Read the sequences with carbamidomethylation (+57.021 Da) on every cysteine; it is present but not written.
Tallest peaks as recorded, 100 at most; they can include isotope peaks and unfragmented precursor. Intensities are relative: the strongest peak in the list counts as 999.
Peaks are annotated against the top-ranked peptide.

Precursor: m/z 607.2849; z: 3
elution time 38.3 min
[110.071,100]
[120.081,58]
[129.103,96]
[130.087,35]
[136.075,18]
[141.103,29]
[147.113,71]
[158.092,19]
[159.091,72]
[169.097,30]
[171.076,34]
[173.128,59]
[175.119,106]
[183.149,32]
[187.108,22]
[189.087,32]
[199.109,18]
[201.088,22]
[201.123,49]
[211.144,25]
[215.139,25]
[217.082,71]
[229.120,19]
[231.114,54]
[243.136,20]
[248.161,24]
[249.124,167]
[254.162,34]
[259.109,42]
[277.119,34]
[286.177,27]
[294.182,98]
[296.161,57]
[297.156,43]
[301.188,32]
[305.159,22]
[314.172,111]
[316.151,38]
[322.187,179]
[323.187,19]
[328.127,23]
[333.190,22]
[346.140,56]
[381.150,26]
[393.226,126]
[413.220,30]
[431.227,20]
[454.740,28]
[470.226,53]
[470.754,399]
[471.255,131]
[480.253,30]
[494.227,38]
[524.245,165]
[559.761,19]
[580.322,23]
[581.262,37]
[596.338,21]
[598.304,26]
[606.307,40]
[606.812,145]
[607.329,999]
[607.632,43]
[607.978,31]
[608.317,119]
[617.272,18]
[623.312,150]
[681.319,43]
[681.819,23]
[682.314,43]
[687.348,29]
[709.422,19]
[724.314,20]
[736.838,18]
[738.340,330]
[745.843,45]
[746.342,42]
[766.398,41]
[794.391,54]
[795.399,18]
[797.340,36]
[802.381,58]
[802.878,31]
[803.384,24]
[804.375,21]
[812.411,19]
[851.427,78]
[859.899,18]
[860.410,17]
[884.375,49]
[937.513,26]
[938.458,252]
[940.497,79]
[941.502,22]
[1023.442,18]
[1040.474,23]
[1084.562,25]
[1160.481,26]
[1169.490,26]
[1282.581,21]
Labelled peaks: 175.119: y1 +R, 322.187: y2 +F, 581.262: y5 +SGD, 682.314: y6 +T, 797.340: y7 +D, 884.375: y8 +S, 617.272: y11^2+ +D[+21.9819]IV, 681.319: y12^2+ +K, 745.843: y13^2+ +E, 802.381: y14^2+ +L, 859.899: y15^2+ +D, 217.082: b2 +TD, 724.314: b6, 158.092: y1-17, 305.159: y2-17, 736.838: y13-18^2+, 189.087: a2, 120.081: Imm-F, 681.819: y12^2+ iso1, 746.342: y13^2+ iso1, 802.878: y14^2+ iso1, 803.384: y14^2+ iso2
Best hit: TDLEKDIVSDTSGDFR with a sodium ion in place of a proton (+21.982 Da) (unlocalised) [very likely, 90%]
Protein: Annexin A2 (ANXA2, P04272)
Species: Bos taurus
Measured neutral mass: 1818.833 Da

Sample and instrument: The origin of the sample is Bos taurus. Sample details: strain: Holstein; material: rumen epithelium. Digestion protease: trypsin. Which instrument and fragmentation? Q Exactive HF and HCD.